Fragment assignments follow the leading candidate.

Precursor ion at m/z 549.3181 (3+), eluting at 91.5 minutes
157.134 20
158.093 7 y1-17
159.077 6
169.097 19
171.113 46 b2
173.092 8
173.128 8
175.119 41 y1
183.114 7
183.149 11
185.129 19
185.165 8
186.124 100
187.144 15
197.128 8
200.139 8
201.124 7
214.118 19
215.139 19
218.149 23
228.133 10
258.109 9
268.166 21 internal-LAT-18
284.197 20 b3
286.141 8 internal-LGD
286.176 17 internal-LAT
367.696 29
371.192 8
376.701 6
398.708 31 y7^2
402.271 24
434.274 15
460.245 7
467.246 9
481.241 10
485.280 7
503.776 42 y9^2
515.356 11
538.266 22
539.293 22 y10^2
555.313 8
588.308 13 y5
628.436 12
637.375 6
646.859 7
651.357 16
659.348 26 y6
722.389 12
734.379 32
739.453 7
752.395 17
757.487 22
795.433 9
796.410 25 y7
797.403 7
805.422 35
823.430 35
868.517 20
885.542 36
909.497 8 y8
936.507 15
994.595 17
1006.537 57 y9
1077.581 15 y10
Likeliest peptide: AVLATLAPLHAQLGDR
Match probability: 0.99
Formula: C73H124N22O21; Calculated mass: 1644.9311 Da; Matched intensity: 34%; Bonds covered: 9 of 15; From protein: 5-methyltetrahydropteroyltriglutamate--homocysteine methyltransferase (metE, Q1LEK0); Residues: 305-320
Further peaks fit a co-eluting peptide: NVQELIALAK, charge 2, m/z 549.83; its peaks: b2 214.118, y2 218.149, y4 402.271, y5 515.356, y6 628.436, y7 757.487, y8 885.542

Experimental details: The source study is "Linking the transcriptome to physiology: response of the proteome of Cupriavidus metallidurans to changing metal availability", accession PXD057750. This sample is of Cupriavidus metallidurans CH34 origin. Conditions of this sample: medium: Tris-buffered mineral salt medium with sodium gluconate. Protease: trypsin. Spectra were recorded on Orbitrap Exploris 480 using HCD fragmentation.